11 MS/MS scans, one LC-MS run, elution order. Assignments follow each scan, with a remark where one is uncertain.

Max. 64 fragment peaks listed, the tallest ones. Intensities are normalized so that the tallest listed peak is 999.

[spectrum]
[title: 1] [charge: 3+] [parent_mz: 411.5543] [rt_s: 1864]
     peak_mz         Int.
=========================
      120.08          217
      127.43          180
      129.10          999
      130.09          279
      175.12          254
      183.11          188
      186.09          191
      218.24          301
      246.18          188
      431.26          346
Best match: no confident match

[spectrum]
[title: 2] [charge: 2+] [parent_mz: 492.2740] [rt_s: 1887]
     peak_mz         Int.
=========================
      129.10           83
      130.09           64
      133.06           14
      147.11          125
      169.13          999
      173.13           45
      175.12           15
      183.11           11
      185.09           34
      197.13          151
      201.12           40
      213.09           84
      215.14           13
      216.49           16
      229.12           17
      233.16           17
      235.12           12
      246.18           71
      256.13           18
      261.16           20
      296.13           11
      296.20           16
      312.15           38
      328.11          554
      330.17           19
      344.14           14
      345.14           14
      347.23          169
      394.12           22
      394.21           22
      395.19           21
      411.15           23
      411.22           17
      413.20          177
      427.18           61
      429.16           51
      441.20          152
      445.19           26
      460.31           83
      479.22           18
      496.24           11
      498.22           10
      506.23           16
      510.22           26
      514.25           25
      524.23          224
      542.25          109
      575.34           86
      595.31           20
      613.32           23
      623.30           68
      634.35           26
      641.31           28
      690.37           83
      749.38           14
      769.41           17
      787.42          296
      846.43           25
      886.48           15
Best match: no confident match

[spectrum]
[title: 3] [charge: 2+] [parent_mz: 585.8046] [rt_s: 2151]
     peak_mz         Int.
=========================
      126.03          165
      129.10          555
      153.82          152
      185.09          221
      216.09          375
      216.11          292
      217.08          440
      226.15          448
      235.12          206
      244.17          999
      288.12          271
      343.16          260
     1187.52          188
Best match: KPFM[+15.9949]FPYPK
Conf.: tentative
Annotation:
129.10 → y1-18
226.15 → b2
244.17 → y2

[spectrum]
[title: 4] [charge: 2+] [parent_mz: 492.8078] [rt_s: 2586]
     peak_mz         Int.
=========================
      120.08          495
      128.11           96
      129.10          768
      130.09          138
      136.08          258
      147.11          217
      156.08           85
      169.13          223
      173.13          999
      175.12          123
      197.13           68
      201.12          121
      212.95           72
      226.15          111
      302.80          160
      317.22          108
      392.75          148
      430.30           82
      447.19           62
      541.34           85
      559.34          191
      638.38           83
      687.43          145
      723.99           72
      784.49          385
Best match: unassigned

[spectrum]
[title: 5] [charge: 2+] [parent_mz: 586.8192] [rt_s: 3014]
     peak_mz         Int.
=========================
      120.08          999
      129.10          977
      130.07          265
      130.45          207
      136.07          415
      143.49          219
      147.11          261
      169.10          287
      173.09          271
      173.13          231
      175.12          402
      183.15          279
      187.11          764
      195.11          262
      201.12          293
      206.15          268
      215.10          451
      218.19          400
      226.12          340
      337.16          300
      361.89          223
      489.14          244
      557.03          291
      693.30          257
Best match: none found

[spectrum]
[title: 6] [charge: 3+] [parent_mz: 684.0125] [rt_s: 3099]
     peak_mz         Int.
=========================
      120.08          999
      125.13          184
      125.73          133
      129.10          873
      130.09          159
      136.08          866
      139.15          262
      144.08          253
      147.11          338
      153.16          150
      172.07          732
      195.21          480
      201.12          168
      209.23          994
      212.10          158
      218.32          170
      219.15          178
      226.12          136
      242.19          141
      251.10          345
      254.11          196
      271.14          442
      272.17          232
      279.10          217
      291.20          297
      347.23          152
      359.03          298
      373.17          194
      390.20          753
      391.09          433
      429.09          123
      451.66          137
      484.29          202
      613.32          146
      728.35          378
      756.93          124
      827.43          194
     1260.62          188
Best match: NGVDYIKGTGAFVDEHTVK
Conf.: confident
Molecular formula: C91H140N24O30
Bond coverage: 7 of 18
Order not shown by the fragments: N1-G2, D4-K7, G8-V13, D14-E15, T17-V18
Annotation:
120.08 → imm. F
129.10 → y1-18
130.09 → y1-17
136.08 → imm. Y
144.08 → a2
147.11 → y1
172.07 → b2
201.12 → int TV
242.19 → int IK
251.10 → int DY-28
254.11 → b3-17
271.14 → b3
279.10 → int DY
347.23 → y3
484.29 → y4
728.35 → y6
1260.62 → y12

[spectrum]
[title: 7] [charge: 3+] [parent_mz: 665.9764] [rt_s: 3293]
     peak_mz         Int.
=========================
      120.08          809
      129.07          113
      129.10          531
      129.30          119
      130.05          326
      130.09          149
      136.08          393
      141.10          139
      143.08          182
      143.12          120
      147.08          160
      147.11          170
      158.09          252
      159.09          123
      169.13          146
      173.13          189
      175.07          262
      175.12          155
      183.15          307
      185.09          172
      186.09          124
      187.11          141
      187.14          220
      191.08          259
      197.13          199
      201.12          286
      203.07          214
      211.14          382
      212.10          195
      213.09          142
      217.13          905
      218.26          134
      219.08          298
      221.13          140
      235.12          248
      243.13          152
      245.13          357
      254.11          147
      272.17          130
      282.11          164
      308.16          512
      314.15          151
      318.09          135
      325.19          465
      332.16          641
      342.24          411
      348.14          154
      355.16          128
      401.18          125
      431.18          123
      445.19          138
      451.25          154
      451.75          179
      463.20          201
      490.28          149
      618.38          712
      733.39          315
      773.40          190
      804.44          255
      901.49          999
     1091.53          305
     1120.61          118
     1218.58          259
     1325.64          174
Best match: DSPFSMISDDPADIRAMK
Conf.: fairly confident
Molecular formula: C84H134N22O30S2
Bond coverage: 6 of 17
Order not shown by the fragments: D1-S2, P3-I7, S8-D10, A12-D13, I14-M17
Annotation:
120.08 → imm. F
129.10 → y1-18
130.09 → y1-17
147.11 → y1
175.07 → a2
203.07 → b2
282.11 → b3-18
318.09 → int SDD
332.16 → y3-17
431.18 → int ISDD
451.25 → y8(2+)
463.20 → int PFSM
618.38 → y5
804.44 → y7
901.49 → y8
1218.58 → y11

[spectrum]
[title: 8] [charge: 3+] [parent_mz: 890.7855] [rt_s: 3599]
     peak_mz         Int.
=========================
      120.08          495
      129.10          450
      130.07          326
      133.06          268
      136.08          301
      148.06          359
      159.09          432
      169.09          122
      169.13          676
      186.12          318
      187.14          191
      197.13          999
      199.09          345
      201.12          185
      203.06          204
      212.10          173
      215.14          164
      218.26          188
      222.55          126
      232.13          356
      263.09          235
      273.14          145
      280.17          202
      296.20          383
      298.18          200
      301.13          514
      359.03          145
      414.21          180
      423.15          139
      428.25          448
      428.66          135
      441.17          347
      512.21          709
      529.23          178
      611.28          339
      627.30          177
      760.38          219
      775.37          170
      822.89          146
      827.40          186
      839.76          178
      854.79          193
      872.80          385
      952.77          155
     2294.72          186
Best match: YHIDIGQWNESGILGKVPVTISDE
Conf.: fairly confident
Molecular formula: C120H184N30O39
Bond coverage: 7 of 23
Order not shown by the fragments: Y1-H2, I5-Q7, W8-V17, P18-S22
Annotation:
136.08 → imm. Y
148.06 → y1
159.09 → imm. W
263.09 → y2
273.14 → a2
280.17 → int PVT-18
296.20 → int VPV
298.18 → int PVT
301.13 → b2
414.21 → b3
529.23 → b4
760.38 → y7
827.40 → b7

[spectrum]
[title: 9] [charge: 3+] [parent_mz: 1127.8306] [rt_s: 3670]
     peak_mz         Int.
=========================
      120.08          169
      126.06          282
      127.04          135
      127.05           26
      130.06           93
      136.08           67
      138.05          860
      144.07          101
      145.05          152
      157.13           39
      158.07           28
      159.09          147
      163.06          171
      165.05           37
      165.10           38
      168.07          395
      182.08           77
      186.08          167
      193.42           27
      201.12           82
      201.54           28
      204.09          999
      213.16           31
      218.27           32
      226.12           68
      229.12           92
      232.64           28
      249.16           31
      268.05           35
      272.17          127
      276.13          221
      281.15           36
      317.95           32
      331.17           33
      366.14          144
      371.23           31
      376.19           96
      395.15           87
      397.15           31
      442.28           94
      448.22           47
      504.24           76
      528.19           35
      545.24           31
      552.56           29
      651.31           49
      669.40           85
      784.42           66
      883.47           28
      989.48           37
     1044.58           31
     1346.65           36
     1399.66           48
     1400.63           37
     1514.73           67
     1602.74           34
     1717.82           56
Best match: unassigned

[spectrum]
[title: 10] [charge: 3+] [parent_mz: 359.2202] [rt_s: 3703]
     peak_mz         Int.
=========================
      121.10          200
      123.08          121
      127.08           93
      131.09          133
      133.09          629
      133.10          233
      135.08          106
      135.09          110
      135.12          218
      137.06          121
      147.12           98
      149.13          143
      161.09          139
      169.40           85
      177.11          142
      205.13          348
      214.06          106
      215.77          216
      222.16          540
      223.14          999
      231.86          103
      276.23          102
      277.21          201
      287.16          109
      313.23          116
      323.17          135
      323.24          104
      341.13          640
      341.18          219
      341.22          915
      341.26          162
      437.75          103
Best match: no peptide assigned

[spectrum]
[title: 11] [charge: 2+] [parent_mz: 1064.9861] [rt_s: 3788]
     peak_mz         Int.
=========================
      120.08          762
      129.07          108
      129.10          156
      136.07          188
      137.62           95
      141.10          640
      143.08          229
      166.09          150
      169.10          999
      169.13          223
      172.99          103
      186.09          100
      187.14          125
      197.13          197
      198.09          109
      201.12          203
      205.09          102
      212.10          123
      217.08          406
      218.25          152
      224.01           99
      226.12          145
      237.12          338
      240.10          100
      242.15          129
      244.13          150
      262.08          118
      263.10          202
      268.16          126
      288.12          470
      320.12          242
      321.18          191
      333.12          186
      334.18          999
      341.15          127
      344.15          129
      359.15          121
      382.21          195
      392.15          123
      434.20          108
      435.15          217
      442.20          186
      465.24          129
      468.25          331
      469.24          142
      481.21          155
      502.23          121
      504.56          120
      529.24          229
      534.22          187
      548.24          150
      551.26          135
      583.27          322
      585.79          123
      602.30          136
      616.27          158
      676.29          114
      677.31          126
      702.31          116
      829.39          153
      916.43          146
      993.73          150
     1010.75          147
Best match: TDAATLQSYFDSFVDFSSK
Conf.: fairly confident
Molecular formula: C96H137N21O34
Bond coverage: 7 of 18
Order not shown by the fragments: T1-D2, T5-D11, S12-V14, S17-K19
Annotation:
120.08 → imm. F
129.10 → y1-18
136.07 → imm. Y
217.08 → b2
226.12 → int AAT-18
244.13 → int AAT
288.12 → b3
321.18 → y3
334.18 → int SFV
341.15 → b4-18
359.15 → b4
442.20 → b5-18
468.25 → y4
583.27 → y5
916.43 → y8

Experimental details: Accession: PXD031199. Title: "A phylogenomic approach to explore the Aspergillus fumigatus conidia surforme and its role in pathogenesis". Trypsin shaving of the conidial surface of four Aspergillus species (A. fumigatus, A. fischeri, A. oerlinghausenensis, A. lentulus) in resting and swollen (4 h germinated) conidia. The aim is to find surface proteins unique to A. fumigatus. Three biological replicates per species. Sample conditions: material: conidial surface peptides (trypsin shaving); medium: potato dextrose agar. The proteins had been digested by trypsin. Data were collected on Q Exactive HF.